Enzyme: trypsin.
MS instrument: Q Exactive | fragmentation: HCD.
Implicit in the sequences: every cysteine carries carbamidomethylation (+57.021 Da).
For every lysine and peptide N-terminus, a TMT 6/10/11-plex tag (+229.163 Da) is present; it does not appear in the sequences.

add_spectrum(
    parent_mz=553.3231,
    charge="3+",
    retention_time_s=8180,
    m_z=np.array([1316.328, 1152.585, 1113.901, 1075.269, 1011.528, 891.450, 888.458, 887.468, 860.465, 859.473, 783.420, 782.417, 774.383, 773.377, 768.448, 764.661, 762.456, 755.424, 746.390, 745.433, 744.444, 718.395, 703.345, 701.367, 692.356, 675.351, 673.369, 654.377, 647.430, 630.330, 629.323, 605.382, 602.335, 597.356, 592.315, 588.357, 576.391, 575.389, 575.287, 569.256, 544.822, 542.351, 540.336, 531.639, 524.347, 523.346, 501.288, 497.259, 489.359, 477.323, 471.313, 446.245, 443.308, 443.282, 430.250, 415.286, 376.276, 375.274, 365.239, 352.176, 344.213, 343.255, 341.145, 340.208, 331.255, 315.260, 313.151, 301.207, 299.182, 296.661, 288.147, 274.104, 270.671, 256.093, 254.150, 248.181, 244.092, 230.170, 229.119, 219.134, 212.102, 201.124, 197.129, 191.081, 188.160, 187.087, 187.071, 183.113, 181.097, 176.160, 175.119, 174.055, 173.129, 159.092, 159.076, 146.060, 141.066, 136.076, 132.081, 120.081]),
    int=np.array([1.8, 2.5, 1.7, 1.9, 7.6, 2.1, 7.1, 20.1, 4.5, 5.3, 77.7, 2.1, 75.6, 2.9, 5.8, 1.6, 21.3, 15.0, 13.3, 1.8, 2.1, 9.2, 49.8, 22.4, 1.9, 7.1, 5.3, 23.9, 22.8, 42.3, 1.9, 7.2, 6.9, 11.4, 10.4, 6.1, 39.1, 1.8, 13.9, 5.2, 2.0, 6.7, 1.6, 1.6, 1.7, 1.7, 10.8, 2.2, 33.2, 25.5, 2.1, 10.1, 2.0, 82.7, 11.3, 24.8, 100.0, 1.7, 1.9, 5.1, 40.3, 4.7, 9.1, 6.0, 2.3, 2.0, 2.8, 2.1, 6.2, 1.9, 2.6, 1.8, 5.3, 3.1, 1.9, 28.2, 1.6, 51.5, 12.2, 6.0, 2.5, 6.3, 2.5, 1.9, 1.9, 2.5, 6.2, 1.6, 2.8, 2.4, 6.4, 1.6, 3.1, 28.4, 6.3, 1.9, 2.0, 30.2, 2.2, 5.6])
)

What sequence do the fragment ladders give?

The precursor at m/z 553.3231, charge 3+, has a neutral mass of 1656.947 Da.

The y series goes from the C-terminus, and its starting value is water plus a proton (19.018):
y1 376.276: +357.258 = K(+229.16)
y2 489.359: +113.083 = L/I
y3 576.391: +87.032 = S
y4 647.430: +71.039 = A
y5 762.456: +115.026 = D
Beyond the last y ion, up to the whole peptide (MH+): 895.50 = an unassigned stretch

b ions, from the N-terminus, starting at a proton (1.007):
b1 344.213: +343.206 = N with the terminal +229.16
b2 443.282: +99.069 = V
b3 540.336: +97.054 = P
b4 597.356: +57.020 = G
b5 654.377: +57.021 = G
b6 783.420: +129.043 = E
b8 1011.528: +228.108 = a gap that fits D + L/I, or E + V, or M + P (order open)

From b 783.420, y 762.456 and the neutral mass: 113.09 = L/I

With a calculated mass of 1656.945 Da, NVPGGEIDASLK is the matched peptide. The mass differences alone cannot distinguish L from I.

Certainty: confident, 99%
Assignments: 141.066 is AS-H2O internal, 159.076 is AS internal, 173.129 is SL-CO internal, 183.113 is SL-H2O internal, 187.071 is GE internal, 197.129 is VP internal, 201.124 is SL internal, 212.102 is PGG internal, 229.119 is ID internal, 230.170 is cleaved tag, 244.092 is GGE internal, 254.150 is VPG internal, 256.093 is DAS-H2O internal, 274.104 is DAS internal, 341.145 is PGGE internal, 344.213 is b(1), 376.276 is y(1), 415.286 is a(2), 443.282 is b(2), 489.359 is y(2), 540.336 is b(3), 569.256 is PGGEID internal, 576.391 is y(3), 597.356 is b(4), 647.430 is y(4), 654.377 is b(5), 744.444 is y(5)-H2O, 745.433 is y(5)-NH3, 755.424 is a(6), 762.456 is y(5), 783.420 is b(6), 1011.528 is b(8)